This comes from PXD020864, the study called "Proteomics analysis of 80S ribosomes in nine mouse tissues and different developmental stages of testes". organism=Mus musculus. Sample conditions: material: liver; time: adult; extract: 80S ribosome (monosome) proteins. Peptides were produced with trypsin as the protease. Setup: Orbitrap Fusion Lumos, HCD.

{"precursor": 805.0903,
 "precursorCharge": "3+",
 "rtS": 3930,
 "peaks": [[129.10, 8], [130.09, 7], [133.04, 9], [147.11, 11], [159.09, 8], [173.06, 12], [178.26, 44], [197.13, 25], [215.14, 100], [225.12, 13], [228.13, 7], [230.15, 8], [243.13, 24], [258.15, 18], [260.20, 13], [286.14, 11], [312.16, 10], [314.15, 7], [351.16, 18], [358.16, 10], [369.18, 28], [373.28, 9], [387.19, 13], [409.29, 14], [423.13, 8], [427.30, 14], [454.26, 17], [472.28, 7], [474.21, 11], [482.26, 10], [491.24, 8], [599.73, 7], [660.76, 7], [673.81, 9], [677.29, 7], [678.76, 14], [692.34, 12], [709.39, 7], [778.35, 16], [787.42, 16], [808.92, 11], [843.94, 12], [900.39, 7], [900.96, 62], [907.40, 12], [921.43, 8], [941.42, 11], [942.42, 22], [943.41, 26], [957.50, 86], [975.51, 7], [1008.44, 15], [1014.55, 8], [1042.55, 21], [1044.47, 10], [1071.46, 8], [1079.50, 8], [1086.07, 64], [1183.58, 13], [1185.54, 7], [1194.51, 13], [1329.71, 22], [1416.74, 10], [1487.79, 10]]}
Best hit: EISGIINAQASPKEEC[Carbamidomethyl]ALEIIK (prob. 99%)
Modified residues: carbamidomethylation on C16
Calculated monoisotopic mass: 2412.2570 Da
Share of listed intensity explained: 55%
Backbone bonds with an ion: 13 of 21
Protein: 11-beta-hydroxysteroid dehydrogenase 1 (Hsd11b1, P50172)
Position in protein: 226-247
Species: Mus musculus
Peak identities:
  129.10 y1-H2O
  130.09 y1-NH3
  133.04 immonium C(cam)
  147.11 y1
  215.14 a2
  225.12 b2-H2O
  228.13 int(IN)
  230.15 int(KE-CO)
  243.13 b2
  258.15 int(KE)
  260.20 y2
  312.16 b3-H2O
  314.15 int(NAQ)
  369.18 b4-H2O
  373.28 y3
  387.19 b4
  482.26 b5-H2O
  709.39 b7-H2O
  843.94 y15(2+)
  900.96 y16(2+)
  957.50 y17(2+)
  975.51 y8
  1042.55 y19(2+)
  1086.07 y20(2+)
  1329.71 y11
  1416.74 y12
  1487.79 y13